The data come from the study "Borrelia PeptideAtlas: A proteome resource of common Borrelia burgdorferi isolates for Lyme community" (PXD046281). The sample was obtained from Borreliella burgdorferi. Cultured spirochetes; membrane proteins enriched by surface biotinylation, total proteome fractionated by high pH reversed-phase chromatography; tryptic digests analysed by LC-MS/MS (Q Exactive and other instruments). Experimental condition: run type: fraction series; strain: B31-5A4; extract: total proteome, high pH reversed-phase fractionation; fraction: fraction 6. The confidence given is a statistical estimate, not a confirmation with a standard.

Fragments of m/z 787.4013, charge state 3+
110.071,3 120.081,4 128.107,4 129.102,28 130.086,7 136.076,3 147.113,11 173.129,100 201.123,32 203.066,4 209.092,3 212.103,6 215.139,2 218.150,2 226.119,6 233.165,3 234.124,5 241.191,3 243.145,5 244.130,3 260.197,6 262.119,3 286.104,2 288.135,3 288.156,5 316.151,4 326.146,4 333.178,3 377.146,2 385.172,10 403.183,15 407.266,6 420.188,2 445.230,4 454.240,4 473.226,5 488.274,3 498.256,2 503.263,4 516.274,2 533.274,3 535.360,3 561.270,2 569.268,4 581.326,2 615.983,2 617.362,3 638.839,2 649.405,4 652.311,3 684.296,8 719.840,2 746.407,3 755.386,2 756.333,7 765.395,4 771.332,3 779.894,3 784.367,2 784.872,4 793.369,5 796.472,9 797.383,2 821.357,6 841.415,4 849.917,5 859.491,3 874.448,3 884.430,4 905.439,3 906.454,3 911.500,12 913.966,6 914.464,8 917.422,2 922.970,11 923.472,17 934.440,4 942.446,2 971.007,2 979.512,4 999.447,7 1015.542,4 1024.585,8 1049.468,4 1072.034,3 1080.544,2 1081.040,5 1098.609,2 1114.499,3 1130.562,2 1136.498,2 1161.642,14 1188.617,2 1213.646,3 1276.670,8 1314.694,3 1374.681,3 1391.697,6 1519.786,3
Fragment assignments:
  147.113 y1
  260.197 y2
  407.266 y3
  535.360 y4
  649.405 y5
  796.472 y6
  911.500 y7
  1024.585 y8
  1161.642 y9
  581.326 y9²⁺
  1276.670 y10
  638.839 y10²⁺
  1391.697 y11
  1519.786 y12
  874.448 y14²⁺
  922.970 y15²⁺
  979.512 y16²⁺
  1080.544 y18²⁺
  201.123 b2
  288.156 b3
  403.183 b4
  129.102 y1-H2O
  130.086 y1-NH3
  1374.681 y11-NH3
  913.966 y15-H2O²⁺
  914.464 y15-NH3²⁺
  971.007 y16-NH3²⁺
  1072.034 y18-NH3²⁺
  385.172 b4-H2O
  498.256 b5-H2O
  173.129 a2
  203.066 internal-SD
  212.103 internal-PN
  234.124 internal-FN-CO
  243.145 internal-NK
  244.130 internal-KD
  262.119 internal-FN
  316.151 internal-ISD
  326.146 internal-PNN
  377.146 internal-DFN
  454.240 internal-PNNK
  569.268 internal-PNNKD
  684.296 internal-PNNKDN(+0.98)
  110.071 imm(H)
  120.081 imm(F)
  923.472 y15²⁺+i
  1081.040 y18²⁺+i
Top candidate: SISDLPNNKDN(+0.98)HIDFNKFLK, probability 99%
PTMs: deamidation on N11
Elemental formula: C105H162N28O34
Monoisotopic mass: 2359.1808 Da
Error: +0.5 ppm
Intensity explained: 71%
Cleavages seen: 17 of 19
Neutral mass: 2359.182 Da
Residues the ladder does not order: S1-I2